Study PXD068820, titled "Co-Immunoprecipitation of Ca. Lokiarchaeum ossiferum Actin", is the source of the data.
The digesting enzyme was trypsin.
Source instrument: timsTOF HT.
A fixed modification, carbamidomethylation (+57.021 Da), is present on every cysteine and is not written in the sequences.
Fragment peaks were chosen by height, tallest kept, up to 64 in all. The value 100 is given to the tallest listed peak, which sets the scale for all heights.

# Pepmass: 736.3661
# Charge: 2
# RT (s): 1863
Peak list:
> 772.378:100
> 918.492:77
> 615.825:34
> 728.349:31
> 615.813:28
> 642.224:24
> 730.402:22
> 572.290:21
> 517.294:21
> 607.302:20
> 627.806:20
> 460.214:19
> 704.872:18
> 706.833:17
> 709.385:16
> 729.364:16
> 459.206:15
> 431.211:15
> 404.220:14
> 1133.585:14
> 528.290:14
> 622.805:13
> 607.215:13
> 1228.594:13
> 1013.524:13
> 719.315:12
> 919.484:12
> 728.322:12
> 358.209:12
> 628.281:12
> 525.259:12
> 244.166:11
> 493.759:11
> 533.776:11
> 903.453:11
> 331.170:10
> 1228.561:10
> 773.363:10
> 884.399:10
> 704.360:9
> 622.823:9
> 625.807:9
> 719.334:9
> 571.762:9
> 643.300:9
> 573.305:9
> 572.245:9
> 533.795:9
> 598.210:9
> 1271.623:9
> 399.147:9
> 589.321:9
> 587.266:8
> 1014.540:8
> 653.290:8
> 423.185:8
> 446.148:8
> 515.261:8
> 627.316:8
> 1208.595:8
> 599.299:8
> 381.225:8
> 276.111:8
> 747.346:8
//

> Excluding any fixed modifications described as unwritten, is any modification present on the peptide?
Affirmative: oxidation on M8.

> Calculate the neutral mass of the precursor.
In daltons, 1470.718, from (m/z − 1.00728) × 2.

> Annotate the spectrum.
mz,ion
244.166,y2 +PK
381.225,y3 +H
528.290,y4 +F
772.378,y6 +PM[Oxidation]
1013.524,y8 +LQ
459.206,b4
572.290,b5 +L
1228.561,b10
431.211,a4
704.360,prec-CH4SO++

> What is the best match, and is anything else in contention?
TVEELQPM[Oxidation]FHPK
Estimated confidence: confident

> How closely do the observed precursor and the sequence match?
The computed m/z is 736.3661; the error is therefore 0.0 ppm.

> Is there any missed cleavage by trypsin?
No missed sites.

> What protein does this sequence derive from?
Acetate--CoA ligase [ADP-forming] I (NEF87_001703, A0ABY6HPG9), residues 5 to 16.

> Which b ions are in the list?
b4, b5 and b10.